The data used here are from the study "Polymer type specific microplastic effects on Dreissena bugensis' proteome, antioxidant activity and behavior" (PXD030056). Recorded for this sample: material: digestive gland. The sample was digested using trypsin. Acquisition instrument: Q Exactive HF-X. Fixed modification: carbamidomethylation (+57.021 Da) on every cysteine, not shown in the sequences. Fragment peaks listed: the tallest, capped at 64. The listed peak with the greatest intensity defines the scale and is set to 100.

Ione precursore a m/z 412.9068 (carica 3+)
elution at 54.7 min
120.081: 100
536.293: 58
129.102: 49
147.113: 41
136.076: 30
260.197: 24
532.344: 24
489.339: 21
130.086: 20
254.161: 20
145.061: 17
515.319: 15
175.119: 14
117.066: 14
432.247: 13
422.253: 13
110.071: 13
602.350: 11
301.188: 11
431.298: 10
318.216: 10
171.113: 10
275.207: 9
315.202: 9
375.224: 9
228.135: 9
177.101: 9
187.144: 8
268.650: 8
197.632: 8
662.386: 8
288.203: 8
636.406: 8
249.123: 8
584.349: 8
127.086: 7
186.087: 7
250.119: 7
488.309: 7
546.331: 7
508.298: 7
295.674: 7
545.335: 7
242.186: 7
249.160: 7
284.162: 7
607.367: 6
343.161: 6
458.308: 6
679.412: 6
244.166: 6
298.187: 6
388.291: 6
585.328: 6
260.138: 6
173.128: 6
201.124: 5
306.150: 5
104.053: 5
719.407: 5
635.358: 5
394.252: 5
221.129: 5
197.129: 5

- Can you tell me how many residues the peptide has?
  Residues: 11.

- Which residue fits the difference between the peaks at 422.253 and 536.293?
  Here the gap is 114.040, a match for asparagine (N) with its residue mass of 114.043.

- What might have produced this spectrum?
  1. PRPANVNLDLK (high)

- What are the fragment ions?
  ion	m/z
y1-H2O	129.102
y1-NH3	130.086
y1	147.113
y2-H2O	242.186
b2	254.161
b5-NH3++	260.138
y2	260.197
b5++	268.650
internal-NLD	343.161
y3	375.224
b4	422.253
y4	488.309
a5	508.298
b5	536.293
y5-NH3	585.328
y5	602.350
a6	607.367
b6	635.358

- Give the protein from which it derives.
  Uncharacterized protein (DPMN_053356, A0A9D4HQL0, Dreissena polymorpha), residues 21 to 31; it is shared, with other genes numbering 1.

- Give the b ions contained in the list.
  b2, b4, b5 and b6.

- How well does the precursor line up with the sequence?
  Taking 412.9068 as the calculated m/z, the error equals 0.0 ppm.

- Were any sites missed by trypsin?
  Missed sites: 0.